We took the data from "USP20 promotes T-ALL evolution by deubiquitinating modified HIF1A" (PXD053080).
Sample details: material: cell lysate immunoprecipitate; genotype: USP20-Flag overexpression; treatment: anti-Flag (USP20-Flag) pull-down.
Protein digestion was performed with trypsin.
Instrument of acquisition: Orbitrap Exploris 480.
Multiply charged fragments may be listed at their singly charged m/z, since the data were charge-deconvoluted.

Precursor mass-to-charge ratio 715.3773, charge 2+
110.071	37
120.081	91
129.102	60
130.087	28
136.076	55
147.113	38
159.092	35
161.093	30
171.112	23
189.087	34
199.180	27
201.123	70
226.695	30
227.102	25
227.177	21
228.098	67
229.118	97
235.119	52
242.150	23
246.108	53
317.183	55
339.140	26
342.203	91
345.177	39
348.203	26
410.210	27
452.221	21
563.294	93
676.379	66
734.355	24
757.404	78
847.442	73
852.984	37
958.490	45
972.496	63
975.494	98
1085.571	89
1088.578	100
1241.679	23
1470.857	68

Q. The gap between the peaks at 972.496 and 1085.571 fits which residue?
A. The gap amounts to 113.075; the matching residue is leucine or isoleucine (L/I) at residue mass 113.084.

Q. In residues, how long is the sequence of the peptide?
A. Length: 13 residues.

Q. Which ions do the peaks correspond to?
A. {"immonium H": 110.07, "immonium F": 120.08, "a2": 161.09, "b2": 189.09, "b3-H2O": 228.10, "b3": 246.11, "a4": 317.18, "b4": 345.18, "int PHL": 348.20, "y3": 410.21, "y6": 757.40, "y8": 972.50, "y9": 1085.57, "y11": 1241.68}

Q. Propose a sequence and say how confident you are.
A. TSGVLSQPHLPFF 0.99

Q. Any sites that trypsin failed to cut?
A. No, none.

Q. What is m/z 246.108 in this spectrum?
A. The peak at m/z 246.108 is assigned to b3, which represents the first 3 residues (TSG), charge 1+.

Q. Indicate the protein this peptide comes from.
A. Dual specificity mitogen-activated protein kinase kinase 7 (MAP2K7, O14733), residues 406 to 418.

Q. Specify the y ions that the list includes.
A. y3, y6, y8, y9 and y11.